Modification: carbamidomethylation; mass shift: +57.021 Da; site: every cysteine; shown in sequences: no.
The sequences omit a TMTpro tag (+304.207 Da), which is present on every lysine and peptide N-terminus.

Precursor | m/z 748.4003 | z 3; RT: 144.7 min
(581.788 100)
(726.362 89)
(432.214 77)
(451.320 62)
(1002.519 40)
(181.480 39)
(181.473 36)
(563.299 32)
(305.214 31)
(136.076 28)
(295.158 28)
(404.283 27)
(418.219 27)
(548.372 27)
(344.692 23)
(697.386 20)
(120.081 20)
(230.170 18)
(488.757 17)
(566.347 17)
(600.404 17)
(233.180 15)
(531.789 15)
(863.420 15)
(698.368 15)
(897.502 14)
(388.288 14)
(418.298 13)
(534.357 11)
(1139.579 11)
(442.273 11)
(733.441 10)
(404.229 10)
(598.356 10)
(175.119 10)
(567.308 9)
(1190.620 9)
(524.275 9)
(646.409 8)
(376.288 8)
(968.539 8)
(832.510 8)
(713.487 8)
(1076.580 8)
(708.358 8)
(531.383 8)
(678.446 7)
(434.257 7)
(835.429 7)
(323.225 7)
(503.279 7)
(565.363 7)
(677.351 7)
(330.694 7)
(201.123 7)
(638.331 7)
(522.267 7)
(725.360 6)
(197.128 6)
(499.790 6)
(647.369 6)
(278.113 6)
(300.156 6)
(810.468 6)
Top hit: EEYHLADLASLMDK - confident
Modifications: only the fixed ones | Chemical formula: C87[13C]14H161N19[15N]4O31S | Mass error: -0.4 ppm | Intensity explained: 50% | Bond coverage: 13 of 13 | From protein: Small ribosomal subunit protein mS27 (Mrps27, Q8BK72) | Residues: 46-59 | Taxon: Mus musculus
Matched peaks: 451.320 [y1]; 566.347 [y2]; 697.386 [y3]; 810.468 [y4]; 897.502 [y5]; 968.539 [y6]; 434.257 [b1]; 563.299 [b2]; 726.362 [b3]; 863.420 [b4]; 432.214 [b4²⁺]; 488.757 [b5²⁺]; 524.275 [b6²⁺]; 581.788 [b7²⁺]; 638.331 [b8²⁺]; 708.358 [b3-H2O]; 698.368 [a3]; 835.429 [a4]; 201.123 [SL internal]; 300.156 [LAD internal]; 136.076 [immonium Y]; 305.214 [whole tag]
Likely also present: ILDSVEDNYIVLNK [z=3] - 531.383 [b2]; 565.363 [y2]; 646.409 [b3]; 678.446 [y3]; 733.441 [b4]; 832.510 [b5]; 1076.580 [b7]; 1190.620 [b8]

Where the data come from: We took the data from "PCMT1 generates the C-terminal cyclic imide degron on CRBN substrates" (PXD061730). Species listed for the study: Homo sapiens and Mus musculus. The sample: run type: fraction series; material: hippocampus; tmt channels: wild type and Crbn knockout mice (4 each); fraction: 10. The proteins had been digested by trypsin. Acquired on Orbitrap Eclipse with HCD.